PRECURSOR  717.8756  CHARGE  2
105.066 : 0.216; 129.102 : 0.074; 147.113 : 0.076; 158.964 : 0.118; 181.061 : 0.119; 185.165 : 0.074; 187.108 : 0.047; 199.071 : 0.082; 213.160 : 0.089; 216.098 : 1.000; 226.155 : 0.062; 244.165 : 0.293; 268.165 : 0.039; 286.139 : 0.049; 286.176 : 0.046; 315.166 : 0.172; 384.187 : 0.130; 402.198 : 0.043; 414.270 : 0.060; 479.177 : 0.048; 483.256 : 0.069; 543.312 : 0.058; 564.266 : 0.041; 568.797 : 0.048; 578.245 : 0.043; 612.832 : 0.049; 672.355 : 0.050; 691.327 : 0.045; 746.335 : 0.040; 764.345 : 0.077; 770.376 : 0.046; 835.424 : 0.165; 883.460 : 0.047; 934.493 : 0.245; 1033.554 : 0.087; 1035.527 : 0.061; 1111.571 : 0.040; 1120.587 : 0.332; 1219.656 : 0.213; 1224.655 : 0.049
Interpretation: SQVSVVYEEGIPK 0.99
PTMs: none
Formula: C64H103N15O22
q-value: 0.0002
From protein: Methionine adenosyltransferase (metK, A0A060HM19)
Labelled peaks: 129.10 [y1-18]; 147.11 [y1]; 187.11 [internal VS]; 199.07 [b2-17]; 216.10 [b2]; 226.16 [y2-18]; 244.17 [y2]; 268.17 [internal GIP]; 286.18 [internal VSV]; 315.17 [b3]; 384.19 [b4-18]; 402.20 [b4]; 414.27 [y4]; 479.18 [internal YEEG]; 483.26 [b5-18]; 543.31 [y5]; 672.36 [y6]; 835.42 [y7]; 934.49 [y8]; 1033.55 [y9]; 1120.59 [y10]; 1219.66 [y11]

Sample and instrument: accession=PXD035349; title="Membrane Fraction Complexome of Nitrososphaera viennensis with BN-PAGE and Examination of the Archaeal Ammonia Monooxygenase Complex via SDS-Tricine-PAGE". The sample was taken from Nitrososphaera viennensis EN76. Experimental condition: strain: EN76; material: membrane fraction; medium: freshwater medium with ammonium chloride and pyruvate; setting: continuous bioreactor culture; extract: n-dodecyl-beta-D-maltoside solubilised membrane proteins, gel bands. Proteolytic enzyme: trypsin. Instrument: Q Exactive HF. Note that fragments of known charge are reported as if singly charged.